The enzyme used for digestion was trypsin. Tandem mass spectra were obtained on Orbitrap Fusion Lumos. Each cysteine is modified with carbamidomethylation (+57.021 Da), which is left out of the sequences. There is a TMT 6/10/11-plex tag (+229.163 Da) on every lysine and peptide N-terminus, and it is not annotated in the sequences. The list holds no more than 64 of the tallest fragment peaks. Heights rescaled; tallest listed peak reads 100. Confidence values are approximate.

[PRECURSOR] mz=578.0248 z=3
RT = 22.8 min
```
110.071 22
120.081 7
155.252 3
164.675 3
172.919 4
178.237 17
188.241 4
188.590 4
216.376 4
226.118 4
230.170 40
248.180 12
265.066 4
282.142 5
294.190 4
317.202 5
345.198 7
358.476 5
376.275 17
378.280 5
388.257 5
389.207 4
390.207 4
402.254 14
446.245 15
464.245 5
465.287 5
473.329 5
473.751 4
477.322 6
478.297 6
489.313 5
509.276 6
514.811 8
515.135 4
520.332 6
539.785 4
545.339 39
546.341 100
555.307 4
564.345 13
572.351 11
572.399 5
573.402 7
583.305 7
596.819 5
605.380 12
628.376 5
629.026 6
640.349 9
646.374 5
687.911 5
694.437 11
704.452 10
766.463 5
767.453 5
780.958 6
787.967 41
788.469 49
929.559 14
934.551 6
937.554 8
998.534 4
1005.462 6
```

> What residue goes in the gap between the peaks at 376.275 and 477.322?
Measured gap 101.047 versus residue mass 101.048: a match to threonine (T).

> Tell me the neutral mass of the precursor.
1731.053 Da; that is (m/z − 1.00728) times 3.

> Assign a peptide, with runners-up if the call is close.
* DTKPQVQTK (confident, 99%)

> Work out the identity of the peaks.
y1: 376.275
y2: 477.322
y3: 605.380
y4: 704.452
y6: 929.559
y6++: 465.287
y8++: 694.437
b1: 345.198
b2: 446.245
b3++: 402.254
b5++: 514.811
b6++: 564.345
b7++: 628.376
y3-H2O++: 294.190
a1: 317.202
parent-NH3+++: 572.351
intact tag: 230.170